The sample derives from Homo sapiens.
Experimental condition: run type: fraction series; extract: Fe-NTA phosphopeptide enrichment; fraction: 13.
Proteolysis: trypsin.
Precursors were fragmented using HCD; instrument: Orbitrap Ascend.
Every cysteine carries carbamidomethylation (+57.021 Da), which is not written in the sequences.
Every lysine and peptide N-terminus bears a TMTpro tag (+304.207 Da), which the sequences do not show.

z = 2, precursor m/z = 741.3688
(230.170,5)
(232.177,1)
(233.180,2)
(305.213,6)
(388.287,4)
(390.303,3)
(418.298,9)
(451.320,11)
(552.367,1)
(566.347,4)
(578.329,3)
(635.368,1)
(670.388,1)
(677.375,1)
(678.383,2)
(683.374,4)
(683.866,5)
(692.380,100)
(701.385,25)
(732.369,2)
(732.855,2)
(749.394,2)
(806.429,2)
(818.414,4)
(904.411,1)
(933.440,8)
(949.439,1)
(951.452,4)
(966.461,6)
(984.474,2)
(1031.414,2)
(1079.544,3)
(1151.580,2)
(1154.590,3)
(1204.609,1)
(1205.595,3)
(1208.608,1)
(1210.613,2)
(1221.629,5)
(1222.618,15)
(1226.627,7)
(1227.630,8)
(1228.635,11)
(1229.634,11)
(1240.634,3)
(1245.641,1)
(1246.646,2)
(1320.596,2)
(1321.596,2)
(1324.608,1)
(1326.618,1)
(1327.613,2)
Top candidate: LCNGS(ph)DK (99%)
Monoisotopic mass: 1480.7242 Da; Mass error: -0.8 ppm; Bonds covered: 5 of 6; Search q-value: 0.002; Neutral mass: 1480.723 Da
Marked peaks: y1 451.320 | b1 418.298 | b6-H3PO4 933.440 | y6-H3PO4 966.461 | cleaved tag 305.213 | b5-H3PO4 818.414 | y2 566.347 | b2 578.329 | a1 390.303 | b4 749.394 | y5-H3PO4 806.429 | parent-NH3(2+) 732.855 | b6 1031.414 | parent-H2O(2+) 732.369 | y3-H3PO4 635.368 | y5 904.411